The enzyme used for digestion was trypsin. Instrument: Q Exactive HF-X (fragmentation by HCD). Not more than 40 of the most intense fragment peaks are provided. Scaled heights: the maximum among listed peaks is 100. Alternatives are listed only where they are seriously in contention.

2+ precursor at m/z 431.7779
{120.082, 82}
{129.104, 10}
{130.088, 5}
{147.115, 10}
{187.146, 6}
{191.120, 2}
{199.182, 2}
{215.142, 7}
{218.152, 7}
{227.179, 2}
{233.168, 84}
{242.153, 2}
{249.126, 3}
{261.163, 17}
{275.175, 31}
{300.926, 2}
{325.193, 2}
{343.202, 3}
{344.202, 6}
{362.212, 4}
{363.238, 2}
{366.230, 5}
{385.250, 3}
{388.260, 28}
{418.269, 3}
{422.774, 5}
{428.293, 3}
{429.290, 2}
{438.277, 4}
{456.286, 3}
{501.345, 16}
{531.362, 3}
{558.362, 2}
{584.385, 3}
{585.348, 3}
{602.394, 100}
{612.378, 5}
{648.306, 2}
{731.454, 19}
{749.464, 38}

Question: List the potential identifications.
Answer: LFTLLGAK
Reliability: 0.99

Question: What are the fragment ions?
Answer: {"120.082": "Imm-F", "129.104": "y1-18", "130.088": "y1-17", "147.115": "y1", "187.146": "TL-28 internal", "199.182": "LL-28 internal", "215.142": "TL internal", "218.152": "y2", "227.179": "LL internal", "233.168": "a2", "242.153": "LGA internal", "249.126": "FT internal", "261.163": "b2", "275.175": "y3", "344.202": "b3-18", "362.212": "b3", "366.230": "y7-18^2+", "385.250": "TLLG internal", "388.260": "y4", "422.774": "prec-18^2+", "501.345": "y5", "584.385": "y6-18", "602.394": "y6", "731.454": "y7-18", "749.464": "y7"}

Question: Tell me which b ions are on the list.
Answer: b2 and b3.

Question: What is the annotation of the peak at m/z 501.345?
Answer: m/z 501.345 is assigned as y5, that is, the last 5 residues (LLGAK), charge 1+.

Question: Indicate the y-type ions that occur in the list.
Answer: y1, y2, y3, y4, y5, y6 and y7.